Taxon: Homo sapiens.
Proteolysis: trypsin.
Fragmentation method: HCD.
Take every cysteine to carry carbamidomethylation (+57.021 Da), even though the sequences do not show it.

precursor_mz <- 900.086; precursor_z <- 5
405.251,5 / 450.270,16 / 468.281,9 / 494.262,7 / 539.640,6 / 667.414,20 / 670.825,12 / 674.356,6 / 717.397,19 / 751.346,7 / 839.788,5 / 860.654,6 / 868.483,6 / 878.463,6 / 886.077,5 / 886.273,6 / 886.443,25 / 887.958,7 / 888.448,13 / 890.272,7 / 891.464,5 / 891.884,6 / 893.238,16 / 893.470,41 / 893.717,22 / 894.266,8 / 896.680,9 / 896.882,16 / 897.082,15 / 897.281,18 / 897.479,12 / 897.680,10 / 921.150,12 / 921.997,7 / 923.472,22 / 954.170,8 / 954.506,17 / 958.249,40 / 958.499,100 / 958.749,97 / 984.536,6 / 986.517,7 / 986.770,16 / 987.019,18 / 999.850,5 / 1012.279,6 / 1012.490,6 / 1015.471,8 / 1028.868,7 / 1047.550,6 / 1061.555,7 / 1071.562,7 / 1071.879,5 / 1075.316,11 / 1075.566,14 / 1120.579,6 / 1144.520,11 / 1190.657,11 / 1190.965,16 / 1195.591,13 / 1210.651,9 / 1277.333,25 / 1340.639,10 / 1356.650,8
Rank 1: AKGPVTIPYPLFQSHVEDLYVEGLPEGIPFRRPSTYGIPR
Probability: 90%
Other candidates: -
Calculated monoisotopic mass: 4495.3692 Da
Intensity explained: 21%
Bond coverage: 10 of 39
Protein match: General transcription factor II-I (GTF2I, P78347)
Location: 379-418
Assignments: {"539.640": "y14^3+", "667.414": "b7", "839.788": "y22^3+", "868.483": "b16^2+", "896.680": "precursor-17^5+", "896.882": "precursor-17^5+ M+1", "897.082": "precursor-17^5+ M+2", "897.281": "precursor-17^5+ M+3", "921.150": "y24^3+", "921.997": "y16^2+", "954.170": "y25^3+", "954.506": "y25^3+ M+1", "999.850": "y26^3+", "1028.868": "y27^3+", "1071.562": "y19^2+", "1120.579": "y29^3+", "1277.333": "y33^3+"}